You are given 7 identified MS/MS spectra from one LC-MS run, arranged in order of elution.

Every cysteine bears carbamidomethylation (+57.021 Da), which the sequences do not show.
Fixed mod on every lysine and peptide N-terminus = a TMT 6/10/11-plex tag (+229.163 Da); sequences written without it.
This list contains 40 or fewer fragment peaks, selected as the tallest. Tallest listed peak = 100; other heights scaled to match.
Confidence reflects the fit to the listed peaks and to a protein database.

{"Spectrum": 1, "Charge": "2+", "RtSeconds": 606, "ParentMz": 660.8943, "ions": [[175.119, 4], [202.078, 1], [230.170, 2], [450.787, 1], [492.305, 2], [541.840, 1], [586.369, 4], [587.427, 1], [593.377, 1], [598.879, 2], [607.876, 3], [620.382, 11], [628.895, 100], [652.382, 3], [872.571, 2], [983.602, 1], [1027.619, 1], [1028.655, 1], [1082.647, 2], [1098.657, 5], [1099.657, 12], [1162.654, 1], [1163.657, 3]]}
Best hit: KANQM(ox)VR
Probability correct: 0.90
Could also be: none
PTMs: oxidation on M5
Measured neutral mass: 1319.774 Da
Peak annotations:
parent-CH4SO^2	628.895
y1	175.119
parent-NH3^2	652.382
cleaved tag	230.170
b4^2	450.787
b5-CH4SO	983.602
b1	587.427

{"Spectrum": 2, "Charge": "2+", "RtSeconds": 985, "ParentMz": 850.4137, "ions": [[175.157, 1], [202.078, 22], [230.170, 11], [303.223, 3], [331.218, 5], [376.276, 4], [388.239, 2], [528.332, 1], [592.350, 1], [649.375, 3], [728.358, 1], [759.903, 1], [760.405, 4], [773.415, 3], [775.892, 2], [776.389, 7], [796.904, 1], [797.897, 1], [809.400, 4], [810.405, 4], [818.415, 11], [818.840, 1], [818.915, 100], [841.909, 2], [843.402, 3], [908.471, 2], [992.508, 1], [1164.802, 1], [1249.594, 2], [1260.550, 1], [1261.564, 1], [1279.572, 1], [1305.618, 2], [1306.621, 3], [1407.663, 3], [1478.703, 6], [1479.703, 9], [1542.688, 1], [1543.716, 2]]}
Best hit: TGPCM(ox)VCGSEK
Probability correct: 0.90
Could also be: none
PTMs: oxidation on M5
Measured neutral mass: 1698.813 Da
Peak annotations:
cleaved tag	230.170
parent-CH4SO^2	818.415
b1	331.218
y5+i	810.405
y1	376.276
y5	809.400
a1	303.223
y4	649.375
b2	388.239
y10-CH4SO	1305.618
y6	908.471
parent-NH3^2	841.909
b5-CH4SO	728.358
b10-CH4SO+i	1261.564
y3	592.350
b10-CH4SO	1260.550

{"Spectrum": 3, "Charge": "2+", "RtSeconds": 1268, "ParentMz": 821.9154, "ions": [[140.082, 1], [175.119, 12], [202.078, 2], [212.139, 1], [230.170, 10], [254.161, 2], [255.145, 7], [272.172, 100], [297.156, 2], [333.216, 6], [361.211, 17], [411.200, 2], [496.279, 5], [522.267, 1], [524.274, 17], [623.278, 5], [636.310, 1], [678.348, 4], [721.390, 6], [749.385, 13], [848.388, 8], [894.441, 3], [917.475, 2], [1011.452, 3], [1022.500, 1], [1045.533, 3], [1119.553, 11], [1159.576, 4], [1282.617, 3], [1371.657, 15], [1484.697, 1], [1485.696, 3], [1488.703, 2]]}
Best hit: MYPGAPAQNPDPR
Probability correct: 0.99
Could also be: none
PTMs: only the fixed ones
Measured neutral mass: 1641.816 Da
Peak annotations:
y2	272.172
b1	361.211
b2	524.274
b11	1371.657
b5	749.385
y1	175.119
y11	1119.553
cleaved tag	230.170
y2-NH3	255.145
a1	333.216
a5	721.390
a2	496.279
internal-PAQNPD	623.278
b4	678.348
b9	1159.576
y12	1282.617
y8	894.441
b8	1045.533
internal-PAQ	297.156
b7	917.475
internal-PAQN	411.200
y2-H2O	254.161
internal-PGAPAQ	522.267
y10	1022.500

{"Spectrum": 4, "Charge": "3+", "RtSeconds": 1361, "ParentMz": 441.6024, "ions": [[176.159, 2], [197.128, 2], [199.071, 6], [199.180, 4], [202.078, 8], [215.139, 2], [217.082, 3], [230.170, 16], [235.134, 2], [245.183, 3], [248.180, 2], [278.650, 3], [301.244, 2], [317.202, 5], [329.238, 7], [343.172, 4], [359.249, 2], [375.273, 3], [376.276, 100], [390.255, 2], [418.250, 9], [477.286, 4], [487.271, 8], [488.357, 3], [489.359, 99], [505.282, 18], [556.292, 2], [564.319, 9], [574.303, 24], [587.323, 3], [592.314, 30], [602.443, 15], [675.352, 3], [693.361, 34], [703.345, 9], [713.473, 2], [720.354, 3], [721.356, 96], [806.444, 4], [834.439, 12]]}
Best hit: STSSEILK
Probability correct: 0.99
Could also be: none
PTMs: only the fixed ones
Measured neutral mass: 1321.785 Da
Peak annotations:
y1	376.276
y2	489.359
b5	721.356
a5	693.361
b4	592.314
b4-H2O	574.303
b3	505.282
cleaved tag	230.170
y3	602.443
b6	834.439
b5-H2O	703.345
a4	564.319
b2	418.250
b3-H2O	487.271
internal-SE-H2O	199.071
b1	317.202
a6	806.444
a3	477.286
y2^2	245.183
internal-SE	217.082
y1-NH3	359.249
y4-H2O	713.473
a2	390.255

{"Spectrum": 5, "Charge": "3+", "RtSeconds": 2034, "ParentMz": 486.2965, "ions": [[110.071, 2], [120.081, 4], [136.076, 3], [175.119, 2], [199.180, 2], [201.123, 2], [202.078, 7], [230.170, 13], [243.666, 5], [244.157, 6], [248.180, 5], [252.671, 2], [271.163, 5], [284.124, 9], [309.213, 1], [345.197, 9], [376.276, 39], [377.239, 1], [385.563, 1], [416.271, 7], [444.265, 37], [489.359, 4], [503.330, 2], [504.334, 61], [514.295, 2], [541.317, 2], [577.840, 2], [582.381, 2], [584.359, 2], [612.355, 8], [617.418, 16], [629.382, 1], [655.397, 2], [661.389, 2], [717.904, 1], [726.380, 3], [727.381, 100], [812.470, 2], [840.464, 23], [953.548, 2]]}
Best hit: DVPADLLQK
Probability correct: 0.99
Could also be: none
PTMs: only the fixed ones
Measured neutral mass: 1455.868 Da
Peak annotations:
b5	727.381
y2	504.334
y1	376.276
b2	444.265
b6	840.464
y3	617.418
cleaved tag	230.170
b1	345.197
internal-PAD	284.124
b4	612.355
a2	416.271
y2-NH3^2	244.157
a6	812.470
y2^2	252.671
a4	584.359
b7	953.548
b3	541.317
y3^2	309.213

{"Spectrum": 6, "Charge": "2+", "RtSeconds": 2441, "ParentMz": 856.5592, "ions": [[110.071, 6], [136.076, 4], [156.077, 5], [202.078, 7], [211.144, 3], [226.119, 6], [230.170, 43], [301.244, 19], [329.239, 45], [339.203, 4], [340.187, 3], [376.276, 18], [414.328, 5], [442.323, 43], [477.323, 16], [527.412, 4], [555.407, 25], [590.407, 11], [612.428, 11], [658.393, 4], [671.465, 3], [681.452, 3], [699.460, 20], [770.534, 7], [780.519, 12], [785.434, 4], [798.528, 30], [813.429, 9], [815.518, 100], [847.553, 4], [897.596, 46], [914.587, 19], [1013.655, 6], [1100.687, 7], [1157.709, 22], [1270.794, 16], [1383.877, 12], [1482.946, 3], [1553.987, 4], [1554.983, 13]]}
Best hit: VIIGSVVPQLTK
Probability correct: 0.99
Could also be: none
PTMs: only the fixed ones
Measured neutral mass: 1711.104 Da
Peak annotations:
y5	815.518
b7	897.596
b1	329.239
cleaved tag	230.170
b2	442.323
b6	798.528
b3	555.407
y9	1157.709
b5	699.460
a1	301.244
y6	914.587
y1	376.276
y2	477.323
y10	1270.794
y11	1383.877
b6-H2O	780.519
b4	612.428
y3	590.407
a6	770.534
y8	1100.687
y7	1013.655
internal-PQ	226.119
a2	414.328
parent-H2O^2	847.553
internal-PQL	339.203
a3	527.412
a5	671.465
b5-H2O	681.452

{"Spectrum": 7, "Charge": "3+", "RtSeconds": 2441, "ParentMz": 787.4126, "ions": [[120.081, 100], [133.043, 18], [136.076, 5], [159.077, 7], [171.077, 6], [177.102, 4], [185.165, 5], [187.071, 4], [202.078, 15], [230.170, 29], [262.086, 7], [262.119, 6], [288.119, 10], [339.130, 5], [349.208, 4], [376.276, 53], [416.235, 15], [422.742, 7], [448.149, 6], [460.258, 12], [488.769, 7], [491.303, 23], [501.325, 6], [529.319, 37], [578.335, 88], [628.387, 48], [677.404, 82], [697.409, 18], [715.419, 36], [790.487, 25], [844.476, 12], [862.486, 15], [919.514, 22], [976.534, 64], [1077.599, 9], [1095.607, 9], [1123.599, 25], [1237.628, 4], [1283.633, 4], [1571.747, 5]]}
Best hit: DAIVSFGGFCTGEIVSDK
Probability correct: 0.99
Could also be: none
PTMs: only the fixed ones
Measured neutral mass: 2359.216 Da
Peak annotations:
F immonium	120.081
y3	578.335
y4	677.404
b8	976.534
y1	376.276
b4	628.387
b3	529.319
b5	715.419
cleaved tag	230.170
y5	790.487
b9	1123.599
y2	491.303
b7	919.514
b5-H2O	697.409
C(cam) immonium	133.043
b2	416.235
b6	862.486
b6-H2O	844.476
internal-TGE	288.119
a9	1095.607
y8	1077.599
internal-CT	262.086
internal-TG	159.077
internal-CTGE	448.149
a3	501.325
internal-FGG	262.119
y9	1237.628
b10	1283.633
internal-GE	187.071

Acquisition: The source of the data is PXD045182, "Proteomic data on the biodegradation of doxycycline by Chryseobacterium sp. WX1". In terms of species, the sample is from Chryseobacterium sp. P567. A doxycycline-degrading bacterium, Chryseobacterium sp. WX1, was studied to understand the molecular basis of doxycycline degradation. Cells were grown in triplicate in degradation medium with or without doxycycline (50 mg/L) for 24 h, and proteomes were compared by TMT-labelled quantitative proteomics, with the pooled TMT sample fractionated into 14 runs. Proteins were digested with trypsin. Acquired on Orbitrap Exploris 480 with HCD.